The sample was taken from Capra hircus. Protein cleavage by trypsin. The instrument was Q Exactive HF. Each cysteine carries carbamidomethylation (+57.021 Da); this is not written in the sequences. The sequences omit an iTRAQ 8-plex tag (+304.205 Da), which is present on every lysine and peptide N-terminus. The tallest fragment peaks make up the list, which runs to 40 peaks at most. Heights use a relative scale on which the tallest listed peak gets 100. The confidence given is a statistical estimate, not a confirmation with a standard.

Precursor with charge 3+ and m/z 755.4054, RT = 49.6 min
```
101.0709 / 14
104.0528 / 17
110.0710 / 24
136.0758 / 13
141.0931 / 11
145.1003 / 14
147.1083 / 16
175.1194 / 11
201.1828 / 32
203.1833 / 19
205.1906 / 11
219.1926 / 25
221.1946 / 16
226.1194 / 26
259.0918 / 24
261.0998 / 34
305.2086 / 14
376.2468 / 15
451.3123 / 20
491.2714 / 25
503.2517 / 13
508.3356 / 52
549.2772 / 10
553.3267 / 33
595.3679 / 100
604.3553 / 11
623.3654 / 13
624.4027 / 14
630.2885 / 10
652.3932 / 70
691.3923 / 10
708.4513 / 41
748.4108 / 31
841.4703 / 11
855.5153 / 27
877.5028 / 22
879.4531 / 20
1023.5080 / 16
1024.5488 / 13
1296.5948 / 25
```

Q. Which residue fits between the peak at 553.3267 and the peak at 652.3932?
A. Here the gap is 99.0665, a match for valine (V) with its residue mass of 99.0684.

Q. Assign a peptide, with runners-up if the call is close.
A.
  TFVPQFQEAAFAN(deam)GK 99%

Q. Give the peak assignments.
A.
| m/z | ion |
|---|---|
| 101.0709 | immonium Q |
| 305.2086 | intact tag |
| 451.3123 | y1 |
| 508.3356 | y2 |
| 553.3267 | b2 |
| 623.3654 | y3 |
| 624.4027 | a3 |
| 630.2885 | PQFQE internal |
| 652.3932 | b3 |
| 841.4703 | y5 |
| 877.5028 | b5 |

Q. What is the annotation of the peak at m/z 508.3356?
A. The annotation at m/z 508.3356 is y2, which stands for the last 2 residues (GK), charge 1+.

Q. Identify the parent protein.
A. BRISC and BRCA1-A complex member 2 (A0A8C2NUE5), residues 432 to 446 (shared; other genes: 1).

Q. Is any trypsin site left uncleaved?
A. No site was missed.

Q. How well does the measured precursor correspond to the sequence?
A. The m/z calculates to 755.4106, so the error is -6.8 ppm.